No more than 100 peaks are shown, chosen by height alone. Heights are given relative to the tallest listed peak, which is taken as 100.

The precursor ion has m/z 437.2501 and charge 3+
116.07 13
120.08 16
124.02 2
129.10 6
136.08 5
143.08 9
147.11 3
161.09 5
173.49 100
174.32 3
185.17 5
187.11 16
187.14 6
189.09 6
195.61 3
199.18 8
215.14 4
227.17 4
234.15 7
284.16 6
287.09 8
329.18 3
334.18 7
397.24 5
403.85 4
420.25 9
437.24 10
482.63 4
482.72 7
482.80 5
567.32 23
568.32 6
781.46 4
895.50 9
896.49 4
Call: STLINTLFK(cm)SK
P(correct): 75%
Close rivals: anything else (25%)
Observed mass: 1308.728 Da
Peak identities: 120.08 -> F immonium; 129.10 -> y1-H2O; 147.11 -> y1; 161.09 -> a2; 189.09 -> b2; 234.15 -> y2; 284.16 -> y4²⁺; 420.25 -> y3; 567.32 -> y4; 568.32 -> y4+i; 781.46 -> y6; 895.50 -> y7; 896.49 -> y7+i

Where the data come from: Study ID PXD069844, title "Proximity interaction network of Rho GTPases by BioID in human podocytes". The sample comes from Homo sapiens. Sample conditions: material: immortalized podocytes, streptavidin pulldown; treatment: BioID bait Cdc42; genotype: wild type. Digestion was done with trypsin. Spectra were acquired on Orbitrap Fusion.